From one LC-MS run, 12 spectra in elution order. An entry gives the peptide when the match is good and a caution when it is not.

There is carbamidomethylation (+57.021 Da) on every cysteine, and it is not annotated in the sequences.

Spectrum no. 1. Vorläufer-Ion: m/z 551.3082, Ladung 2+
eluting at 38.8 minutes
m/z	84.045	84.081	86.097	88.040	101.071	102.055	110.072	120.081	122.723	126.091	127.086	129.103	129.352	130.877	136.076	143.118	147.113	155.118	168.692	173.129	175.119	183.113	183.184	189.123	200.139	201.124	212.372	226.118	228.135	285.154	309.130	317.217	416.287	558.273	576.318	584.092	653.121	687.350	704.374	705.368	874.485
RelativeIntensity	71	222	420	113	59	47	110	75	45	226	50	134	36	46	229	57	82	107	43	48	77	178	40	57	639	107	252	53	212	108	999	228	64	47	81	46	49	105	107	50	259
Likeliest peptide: NLGIQCVK(ac)K [high, 99%]
Precursor neutral mass: 1100.602 Da
Identified fragments: 147.113 y1, 317.217 y2, 416.287 y3, 576.318 y4, 704.374 y5, 874.485 y7, 228.135 b2, 285.154 b3, 129.103 y1-H2O, 687.350 y5-NH3, 200.139 a2, 558.273 internal QCVK(ac), 84.045 Q-NH3 immonium, 84.081 K-NH3 immonium, 86.097 L/I immonium, 101.071 Q immonium, 126.091 K(ac)-NH3 immonium, 143.118 K(ac) immonium

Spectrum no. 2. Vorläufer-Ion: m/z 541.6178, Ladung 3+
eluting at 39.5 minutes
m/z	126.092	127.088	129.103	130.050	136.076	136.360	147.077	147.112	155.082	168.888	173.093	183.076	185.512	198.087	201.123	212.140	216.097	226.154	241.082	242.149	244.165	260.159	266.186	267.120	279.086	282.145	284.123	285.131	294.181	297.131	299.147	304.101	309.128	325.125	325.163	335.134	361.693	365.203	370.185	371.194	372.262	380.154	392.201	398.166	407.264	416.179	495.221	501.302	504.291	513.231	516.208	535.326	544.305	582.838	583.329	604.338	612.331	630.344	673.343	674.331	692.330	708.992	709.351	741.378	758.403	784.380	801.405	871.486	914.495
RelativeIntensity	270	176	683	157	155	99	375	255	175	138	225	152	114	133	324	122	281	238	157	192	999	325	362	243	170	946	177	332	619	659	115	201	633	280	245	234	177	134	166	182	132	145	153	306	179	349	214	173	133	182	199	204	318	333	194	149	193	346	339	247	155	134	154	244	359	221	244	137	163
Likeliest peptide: no reliable match
Precursor neutral mass: 1621.832 Da

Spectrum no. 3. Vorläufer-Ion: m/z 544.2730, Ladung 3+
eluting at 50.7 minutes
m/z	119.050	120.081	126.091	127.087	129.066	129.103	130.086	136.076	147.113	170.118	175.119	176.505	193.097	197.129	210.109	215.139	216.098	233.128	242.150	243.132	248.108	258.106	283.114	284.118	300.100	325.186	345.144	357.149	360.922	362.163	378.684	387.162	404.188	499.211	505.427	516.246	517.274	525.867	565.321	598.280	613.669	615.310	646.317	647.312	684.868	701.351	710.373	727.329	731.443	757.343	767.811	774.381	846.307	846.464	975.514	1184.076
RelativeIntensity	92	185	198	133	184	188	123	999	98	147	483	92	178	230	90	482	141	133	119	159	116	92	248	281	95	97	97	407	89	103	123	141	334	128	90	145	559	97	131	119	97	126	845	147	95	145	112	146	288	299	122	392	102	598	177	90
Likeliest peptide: TNEK(ac)VELQELNDR at M+1 [high, 98%]
Precursor neutral mass: 1629.797 Da (M+1 peak)
Identified fragments: 175.119 y1, 404.188 y3, 517.274 y4, 646.317 y5, 774.381 y6, 216.098 b2, 345.144 b3, 387.162 y3-NH3, 757.343 y6-NH3, 378.684 y6-H2O²⁺, 126.091 K(ac)-NH3 immonium

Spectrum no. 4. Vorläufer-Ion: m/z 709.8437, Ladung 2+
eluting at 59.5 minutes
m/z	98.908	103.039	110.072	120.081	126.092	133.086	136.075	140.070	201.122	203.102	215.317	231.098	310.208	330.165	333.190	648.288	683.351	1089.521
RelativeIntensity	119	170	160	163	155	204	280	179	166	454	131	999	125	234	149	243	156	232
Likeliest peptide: TEVAADALGEEWK [fairly high, 85%]
Precursor neutral mass: 1417.673 Da
Identified fragments: 333.190 y2, 648.288 y5, 1089.521 y10, 231.098 b2, 330.165 b3, 203.102 a2

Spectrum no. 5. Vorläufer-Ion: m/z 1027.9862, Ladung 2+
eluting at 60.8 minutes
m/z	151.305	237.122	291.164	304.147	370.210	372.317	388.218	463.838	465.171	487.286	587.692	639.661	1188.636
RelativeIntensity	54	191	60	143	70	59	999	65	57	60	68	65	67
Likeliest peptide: TYGETGGNSPVQEFTVPGSK [low, 60%]
Precursor neutral mass: 2053.958 Da
Identified fragments: 291.164 y3, 388.218 y4, 487.286 y5, 1188.636 y11, 370.210 y4-H2O, 237.122 a2

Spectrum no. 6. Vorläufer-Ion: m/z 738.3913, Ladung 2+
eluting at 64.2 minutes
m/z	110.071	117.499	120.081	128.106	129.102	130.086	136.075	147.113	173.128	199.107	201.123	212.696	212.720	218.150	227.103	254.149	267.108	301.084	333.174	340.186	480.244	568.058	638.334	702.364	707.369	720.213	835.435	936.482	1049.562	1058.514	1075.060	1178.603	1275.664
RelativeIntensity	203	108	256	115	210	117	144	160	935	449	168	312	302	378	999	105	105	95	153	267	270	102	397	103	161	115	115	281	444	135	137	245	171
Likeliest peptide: TVPELTQQVFDAK [high, 99%]
Precursor neutral mass: 1474.768 Da
Identified fragments: 147.113 y1, 218.150 y2, 333.174 y3, 480.244 y4, 707.369 y6, 835.435 y7, 936.482 y8, 1049.562 y9, 1178.603 y10, 1275.664 y11, 638.334 y11²⁺, 201.123 b2, 129.102 y1-H2O, 130.086 y1-NH3, 173.128 a2, 199.107 internal PE-CO, 227.103 internal PE, 340.186 internal PEL, 120.081 F immonium

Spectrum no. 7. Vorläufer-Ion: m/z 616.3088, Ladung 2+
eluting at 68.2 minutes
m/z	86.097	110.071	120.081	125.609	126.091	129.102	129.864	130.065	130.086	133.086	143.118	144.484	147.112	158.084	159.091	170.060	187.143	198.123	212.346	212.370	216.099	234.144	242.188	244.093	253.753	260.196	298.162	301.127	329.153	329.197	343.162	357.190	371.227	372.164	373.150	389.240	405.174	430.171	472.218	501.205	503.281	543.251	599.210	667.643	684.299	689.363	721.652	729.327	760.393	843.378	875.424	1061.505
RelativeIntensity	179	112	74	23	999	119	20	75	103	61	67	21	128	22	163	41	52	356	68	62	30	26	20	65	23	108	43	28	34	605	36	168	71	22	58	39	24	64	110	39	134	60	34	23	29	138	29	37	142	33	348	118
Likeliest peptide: K(ac)WDAWNELK [high, 99%]
Precursor neutral mass: 1230.603 Da
Identified fragments: 147.112 y1, 260.196 y2, 389.240 y3, 503.281 y4, 689.363 y5, 760.393 y6, 875.424 y7, 1061.505 y8, 357.190 b2, 472.218 b3, 543.251 b4, 729.327 b5, 843.378 b6, 129.102 y1-H2O, 130.086 y1-NH3, 242.188 y2-H2O, 371.227 y3-H2O, 143.118 a1, 329.197 a2, 216.099 internal NE-CO, 244.093 internal NE, 301.127 internal WN, 372.164 internal AWN, 373.150 internal WDA, 430.171 internal WNE, 501.205 internal AWNE, 86.097 L/I immonium, 126.091 K(ac)-NH3 immonium, 159.091 W immonium

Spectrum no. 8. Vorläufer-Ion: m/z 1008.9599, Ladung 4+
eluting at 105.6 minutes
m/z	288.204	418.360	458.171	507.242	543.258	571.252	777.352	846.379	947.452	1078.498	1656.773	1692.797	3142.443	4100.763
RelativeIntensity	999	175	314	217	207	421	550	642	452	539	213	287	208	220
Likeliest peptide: CPEALFQPSFLGMESCGIHETTFNSIMK(ac)CDVDIR at M+1 [low, 60%]
Precursor neutral mass: 4031.810 Da (M+1 peak)
Identified fragments: 288.204 y2, 777.352 y6, 947.452 y7, 1078.498 y8, 458.171 b4, 571.252 b5, 846.379 b7, 543.258 a5

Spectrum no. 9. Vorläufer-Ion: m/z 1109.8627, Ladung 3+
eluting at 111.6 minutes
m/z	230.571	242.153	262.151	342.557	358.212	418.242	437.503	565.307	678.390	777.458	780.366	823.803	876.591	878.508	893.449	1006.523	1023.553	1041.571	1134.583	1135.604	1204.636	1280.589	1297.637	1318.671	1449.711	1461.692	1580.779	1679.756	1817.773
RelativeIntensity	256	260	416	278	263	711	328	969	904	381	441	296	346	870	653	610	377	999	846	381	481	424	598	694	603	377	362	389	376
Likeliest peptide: NVDAHSGVLLQYYGMTEMNYYTVLFGVSR [high, 99%]
Precursor neutral mass: 3326.566 Da
Identified fragments: 262.151 y2, 418.242 y4, 565.307 y5, 678.390 y6, 777.458 y7, 878.508 y8, 1041.571 y9, 1204.636 y10, 1318.671 y11, 1449.711 y12, 780.366 b8, 893.449 b9, 1006.523 b10, 1134.583 b11, 1297.637 b12, 1023.553 y9-H2O

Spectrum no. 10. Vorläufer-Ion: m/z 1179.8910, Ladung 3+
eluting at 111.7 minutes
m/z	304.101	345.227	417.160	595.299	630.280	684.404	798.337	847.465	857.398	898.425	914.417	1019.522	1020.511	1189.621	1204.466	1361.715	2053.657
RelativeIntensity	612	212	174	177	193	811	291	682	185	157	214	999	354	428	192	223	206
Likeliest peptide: AEGSDVANAVLDGADCIMLSGETAK(ac)GDYPLEAVR at M+1 [low, 60%]
Precursor neutral mass: 3536.651 Da (M+1 peak)
Identified fragments: 345.227 y3, 684.404 y6, 847.465 y7, 1019.522 y9, 1189.621 y10, 1361.715 y12, 630.280 b7, 914.417 b10, 798.337 b9-NH3

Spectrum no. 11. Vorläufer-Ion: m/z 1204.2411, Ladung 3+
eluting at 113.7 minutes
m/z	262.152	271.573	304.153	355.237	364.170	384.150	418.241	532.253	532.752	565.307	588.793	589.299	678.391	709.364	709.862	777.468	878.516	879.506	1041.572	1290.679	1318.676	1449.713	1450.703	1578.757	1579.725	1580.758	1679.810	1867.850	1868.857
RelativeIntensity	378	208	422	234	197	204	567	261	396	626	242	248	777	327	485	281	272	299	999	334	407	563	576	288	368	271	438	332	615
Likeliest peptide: WPNVDAHSGVLLQYYGMTEMNYYTVLFGVSR [high, 99%]
Precursor neutral mass: 3609.701 Da
Identified fragments: 262.152 y2, 418.241 y4, 565.307 y5, 678.391 y6, 777.468 y7, 878.516 y8, 1041.572 y9, 1318.676 y11, 1449.713 y12, 1578.757 y13, 1679.810 y14, 1867.850 y16, 532.253 b10²⁺, 588.793 b11²⁺, 709.364 b13²⁺, 1580.758 b14, 589.299 b11²⁺ 13C, 709.862 b13²⁺ 13C, 1868.857 y16 13C

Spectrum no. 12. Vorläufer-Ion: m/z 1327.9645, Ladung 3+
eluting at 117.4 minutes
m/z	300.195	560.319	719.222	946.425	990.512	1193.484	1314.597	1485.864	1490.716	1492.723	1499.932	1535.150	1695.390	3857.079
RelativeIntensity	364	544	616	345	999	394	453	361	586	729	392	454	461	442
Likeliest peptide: IGYNPDTVAFVPISGWNGDNMLEPSANMPWFK(ac)GWK at M+1 [very low, 35%]; alternatively IGYNPDTVAFVPISGWNGDNMLEPSANMPWFKGWK(ac) at M+1 [very low, 20%]
These differ only in where the modification sits.
Precursor neutral mass: 3980.872 Da (M+1 peak)
Identified fragments under the best match: 560.319 y4, 990.512 y7, 1490.716 y12

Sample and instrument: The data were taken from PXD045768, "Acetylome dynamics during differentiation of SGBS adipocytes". Sample source (organism): Homo sapiens. Enzyme used for proteolysis: trypsin. Instrument for these spectra: Q Exactive HF.